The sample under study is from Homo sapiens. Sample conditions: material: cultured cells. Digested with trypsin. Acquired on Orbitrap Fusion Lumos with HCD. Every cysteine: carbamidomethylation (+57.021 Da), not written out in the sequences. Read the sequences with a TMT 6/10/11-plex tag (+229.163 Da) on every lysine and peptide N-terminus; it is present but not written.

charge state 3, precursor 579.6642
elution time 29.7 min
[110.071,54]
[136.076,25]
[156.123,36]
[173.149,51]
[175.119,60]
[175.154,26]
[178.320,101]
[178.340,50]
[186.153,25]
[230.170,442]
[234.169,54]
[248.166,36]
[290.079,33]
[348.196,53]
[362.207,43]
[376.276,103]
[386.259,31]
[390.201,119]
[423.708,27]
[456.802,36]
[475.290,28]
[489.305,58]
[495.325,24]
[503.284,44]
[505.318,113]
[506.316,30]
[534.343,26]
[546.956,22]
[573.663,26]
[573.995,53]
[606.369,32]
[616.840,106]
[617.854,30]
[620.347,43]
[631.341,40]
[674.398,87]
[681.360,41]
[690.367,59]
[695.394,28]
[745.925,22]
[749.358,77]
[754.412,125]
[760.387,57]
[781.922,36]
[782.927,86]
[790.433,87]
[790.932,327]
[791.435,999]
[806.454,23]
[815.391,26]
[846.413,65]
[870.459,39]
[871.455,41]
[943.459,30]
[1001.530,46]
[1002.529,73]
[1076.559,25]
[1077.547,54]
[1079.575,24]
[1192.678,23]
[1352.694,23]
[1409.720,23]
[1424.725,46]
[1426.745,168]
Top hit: CIQEKDEK
Confidence in the match: confident, 99%
Lower-ranked matches: none close
PTMs: only the fixed ones
Formula: C66[13C]12H132N15[15N]3O23S
Monoisotopic mass: 1735.9747 Da
Intensity explained: 30%
Backbone bonds with an ion: 7 of 7
Protein: Kinectin (KTN1, Q86UP2)
Residues: 736-743
Species: Homo sapiens
Residues the ladder does not order: none
Explained peaks:
230.170 → intact tag
362.207 → a1
376.276 → y1
390.201 → b1
475.290 → a2
489.305 → y4²⁺
503.284 → b2
505.318 → y2
573.663 → precursor-H2O³⁺
573.995 → precursor-NH3³⁺
616.840 → b6²⁺
617.854 → y6²⁺
620.347 → y3
631.341 → b3
674.398 → y7²⁺
681.360 → b7²⁺
760.387 → b4